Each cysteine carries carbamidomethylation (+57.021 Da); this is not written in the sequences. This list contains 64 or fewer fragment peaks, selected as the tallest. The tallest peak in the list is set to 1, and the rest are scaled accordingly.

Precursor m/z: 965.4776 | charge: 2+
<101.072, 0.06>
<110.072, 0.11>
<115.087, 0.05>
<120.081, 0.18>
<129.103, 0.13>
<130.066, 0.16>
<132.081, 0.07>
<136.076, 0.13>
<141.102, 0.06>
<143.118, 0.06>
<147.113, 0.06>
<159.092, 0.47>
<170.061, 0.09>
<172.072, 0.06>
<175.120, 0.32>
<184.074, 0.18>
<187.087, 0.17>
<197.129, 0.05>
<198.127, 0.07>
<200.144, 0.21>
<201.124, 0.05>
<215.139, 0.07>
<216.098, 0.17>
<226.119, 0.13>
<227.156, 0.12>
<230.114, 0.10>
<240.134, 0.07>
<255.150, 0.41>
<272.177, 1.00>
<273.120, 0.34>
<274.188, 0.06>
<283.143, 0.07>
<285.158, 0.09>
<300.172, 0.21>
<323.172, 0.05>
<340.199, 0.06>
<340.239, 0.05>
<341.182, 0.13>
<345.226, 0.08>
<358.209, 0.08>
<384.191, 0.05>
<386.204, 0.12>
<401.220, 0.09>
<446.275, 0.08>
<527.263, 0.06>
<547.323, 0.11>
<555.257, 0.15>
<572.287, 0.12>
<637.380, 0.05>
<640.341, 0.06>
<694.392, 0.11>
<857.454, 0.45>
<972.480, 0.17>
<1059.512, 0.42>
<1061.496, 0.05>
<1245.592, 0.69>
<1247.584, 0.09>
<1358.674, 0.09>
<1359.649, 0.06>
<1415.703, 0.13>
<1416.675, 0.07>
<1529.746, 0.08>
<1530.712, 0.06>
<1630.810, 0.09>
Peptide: WITNGIWSDYFTTAVR (0.99)
Mods: none | Formula: C91H128N22O25 | Monoisotopic mass: 1928.9421 Da | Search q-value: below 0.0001 | Protein: Acyl-CoA dehydrogenase (acd-1, Q7S582) | Protein positions: 307-322 | Taxon: Neurospora crassa | Neutral mass: 1928.941 Da | Residues whose order the peaks leave open: W1-I2
Peak labels:
imm F	120.08
imm Y	136.08
imm W	159.09
int NG	172.07
y(1)	175.12
int IT-H2O	197.13
int IT	215.14
int TN	216.10
a(2)	272.18
int TNG	273.12
y(2)	274.19
int NGI	285.16
b(2)	300.17
y(3)	345.23
int ITNG	386.20
b(3)	401.22
y(4)	446.28
y(5)	547.32
b(5)-NH3	555.26
b(5)	572.29
y(6)	694.39
y(7)	857.45
y(8)	972.48
y(9)	1059.51
y(10)	1245.59
y(11)	1358.67
y(12)	1415.70
y(13)	1529.75
y(14)	1630.81

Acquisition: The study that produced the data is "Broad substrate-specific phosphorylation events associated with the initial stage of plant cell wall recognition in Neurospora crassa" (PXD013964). The origin of the sample is Neurospora crassa. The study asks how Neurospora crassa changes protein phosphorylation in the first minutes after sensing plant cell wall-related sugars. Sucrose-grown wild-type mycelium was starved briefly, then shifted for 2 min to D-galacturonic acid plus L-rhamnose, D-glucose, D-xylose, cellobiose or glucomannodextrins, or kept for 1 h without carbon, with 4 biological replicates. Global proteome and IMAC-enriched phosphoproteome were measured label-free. Sample conditions: strain: FGSC 2489; genotype: wild type; medium: Vogel's salts, pre-grown on 2% sucrose; treatment: cellobiose; dose: 0.5%; time: 2 minute. enzyme=trypsin. The data come from Q Exactive.